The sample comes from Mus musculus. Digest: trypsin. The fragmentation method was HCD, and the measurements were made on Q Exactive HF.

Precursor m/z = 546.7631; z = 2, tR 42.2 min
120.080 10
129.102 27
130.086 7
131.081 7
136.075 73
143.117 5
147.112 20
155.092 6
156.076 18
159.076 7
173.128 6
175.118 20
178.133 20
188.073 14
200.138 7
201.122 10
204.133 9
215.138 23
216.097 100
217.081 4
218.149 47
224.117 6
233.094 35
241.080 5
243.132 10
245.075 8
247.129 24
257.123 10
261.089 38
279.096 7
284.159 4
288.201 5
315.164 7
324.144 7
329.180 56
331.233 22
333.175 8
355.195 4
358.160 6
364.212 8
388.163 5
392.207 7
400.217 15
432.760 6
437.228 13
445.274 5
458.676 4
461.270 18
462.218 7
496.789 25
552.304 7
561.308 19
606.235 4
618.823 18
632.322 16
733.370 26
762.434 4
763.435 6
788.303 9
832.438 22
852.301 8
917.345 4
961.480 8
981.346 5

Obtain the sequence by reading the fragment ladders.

The precursor is at m/z 546.7631, its charge is 2+, and its neutral mass is 1091.512 Da.

y series, reading in from the C-terminus, initial value water plus a proton (19.018):
y1 147.112: +128.094 = K
y2 204.133: +57.021 = G
y3 333.175: +129.042 = E
y4 462.218: +129.043 = E
y6 632.322: +170.104 = a gap that may be A + V, or G + L/I (this step gives no order)
y7 733.370: +101.048 = T
y8 832.438: +99.068 = V
y9 961.480: +129.042 = E
What remains between the final y ion and the whole peptide (MH+)? 131.04 = M

Sequence with mass gaps: MEVT[170.104]EEGK.

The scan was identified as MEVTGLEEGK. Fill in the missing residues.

GL accounts for the 170.104 gap (calc. 170.106).
The peptide's calculated mass is 1091.517 Da.

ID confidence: 99%
Interpreted peaks: y1-H2O = 129.102, y1-NH3 = 130.086, y1 = 147.112, y2 = 204.133, a2 = 233.094, b2 = 261.089, y3-H2O = 315.164, y3 = 333.175, y4 = 462.218, y6 = 632.322, y7 = 733.370, y8 = 832.438, y9 = 961.480